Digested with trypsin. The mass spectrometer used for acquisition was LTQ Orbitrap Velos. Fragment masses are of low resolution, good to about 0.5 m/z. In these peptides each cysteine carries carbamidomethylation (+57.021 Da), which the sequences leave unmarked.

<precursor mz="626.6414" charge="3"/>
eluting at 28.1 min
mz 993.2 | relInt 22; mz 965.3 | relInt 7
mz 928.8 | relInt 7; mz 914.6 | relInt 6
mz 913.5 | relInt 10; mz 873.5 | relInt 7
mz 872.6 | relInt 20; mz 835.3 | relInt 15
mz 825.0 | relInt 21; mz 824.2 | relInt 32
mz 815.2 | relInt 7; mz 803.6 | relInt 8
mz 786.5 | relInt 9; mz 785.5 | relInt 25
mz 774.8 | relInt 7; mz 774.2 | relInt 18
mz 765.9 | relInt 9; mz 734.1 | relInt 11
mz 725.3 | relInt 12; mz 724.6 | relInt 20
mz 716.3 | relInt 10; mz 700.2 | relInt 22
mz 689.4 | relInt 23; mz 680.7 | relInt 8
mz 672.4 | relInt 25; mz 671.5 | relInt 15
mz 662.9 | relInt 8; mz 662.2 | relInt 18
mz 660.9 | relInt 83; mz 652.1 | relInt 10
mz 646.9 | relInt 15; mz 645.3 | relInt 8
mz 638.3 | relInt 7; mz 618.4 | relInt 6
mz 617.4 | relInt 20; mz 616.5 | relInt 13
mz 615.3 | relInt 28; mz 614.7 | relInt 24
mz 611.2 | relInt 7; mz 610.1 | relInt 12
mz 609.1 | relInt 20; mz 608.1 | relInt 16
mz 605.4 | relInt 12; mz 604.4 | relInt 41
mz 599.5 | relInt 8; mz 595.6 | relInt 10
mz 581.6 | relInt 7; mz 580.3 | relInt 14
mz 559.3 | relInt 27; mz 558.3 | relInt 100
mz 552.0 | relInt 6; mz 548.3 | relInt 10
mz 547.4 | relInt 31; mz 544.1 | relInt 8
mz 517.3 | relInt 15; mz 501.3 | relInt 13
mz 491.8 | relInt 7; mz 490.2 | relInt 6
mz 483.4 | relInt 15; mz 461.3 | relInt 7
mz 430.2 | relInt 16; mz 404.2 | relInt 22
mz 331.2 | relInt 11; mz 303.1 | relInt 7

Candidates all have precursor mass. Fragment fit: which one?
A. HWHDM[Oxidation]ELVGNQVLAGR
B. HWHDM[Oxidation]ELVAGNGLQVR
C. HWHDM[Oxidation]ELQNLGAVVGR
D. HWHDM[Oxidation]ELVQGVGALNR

C
Matched b and y ion counts: 8 for A, 5 for B, 18 for C and 5 for D.

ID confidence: 0.99
Assigned peaks:
558.3  y6
660.9  b10^2
604.4  b9^2
824.2  b14^2
547.4  b8^2
559.3  y6+i
785.5  y8
689.4  b11^2
430.2  y4
671.5  y7
483.4  b7^2 or y5-H2O
501.3  y5
331.2  y3
652.1  y12^2 or b10-H2O^2
913.5  y9
786.5  y8+i
461.3  b3
965.3  b7
914.6  y9+i